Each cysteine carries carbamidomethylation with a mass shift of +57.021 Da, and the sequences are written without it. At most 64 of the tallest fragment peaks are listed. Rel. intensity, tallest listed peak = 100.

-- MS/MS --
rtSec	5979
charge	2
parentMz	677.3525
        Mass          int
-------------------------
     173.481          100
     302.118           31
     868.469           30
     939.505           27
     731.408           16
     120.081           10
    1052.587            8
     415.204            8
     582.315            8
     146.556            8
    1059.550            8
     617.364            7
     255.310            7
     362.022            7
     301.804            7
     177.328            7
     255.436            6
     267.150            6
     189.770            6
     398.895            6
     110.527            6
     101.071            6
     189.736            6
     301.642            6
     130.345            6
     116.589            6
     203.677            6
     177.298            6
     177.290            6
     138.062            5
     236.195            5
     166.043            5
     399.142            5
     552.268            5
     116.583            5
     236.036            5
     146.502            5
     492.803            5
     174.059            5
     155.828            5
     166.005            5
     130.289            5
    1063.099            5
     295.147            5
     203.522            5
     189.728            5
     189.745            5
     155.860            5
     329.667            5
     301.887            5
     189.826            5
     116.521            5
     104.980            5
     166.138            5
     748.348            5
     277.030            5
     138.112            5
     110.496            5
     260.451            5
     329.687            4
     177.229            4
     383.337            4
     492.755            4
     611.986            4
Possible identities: {"(+42.01)-MQLAHNLLSER": 0.99}
PTMs: acetylation on the N-terminus | Chemical formula: C57H96N18O18S | Precursor mass error: +2.5 ppm | Cleavages seen: 6 of 10 | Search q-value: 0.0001 | Protein match: Phosphate-specific transport system accessory protein PhoU (DVU_1475, Q72C09) | Location: 1-11 | Organism: Nitratidesulfovibrio vulgaris | Observed mass: 1352.690 Da | Residues whose order the peaks leave open: L7-R11
Annotated peaks: 302.118 [b2], 868.469 [y7], 939.505 [y8], 731.408 [y6], 1052.587 [y9], 415.204 [b3], 582.315 [y10-NH3²⁺], 617.364 [y5], 101.071 [imm(Q)], 174.059 [b1]

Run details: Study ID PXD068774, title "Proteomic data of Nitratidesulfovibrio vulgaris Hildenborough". Taxonomy: Nitratidesulfovibrio vulgaris str. Hildenborough. Experimental condition: strain: Hildenborough DSM 644; material: whole cell pellet; treatment: no sulfamethoxazole; dose: 0 µM; medium: hydrogen, acetate, sulfate; time: day 31, late stationary phase; extract: tryptic digest of crude extract. Digest: trypsin. MS/MS on Orbitrap Fusion, fragmentation by HCD.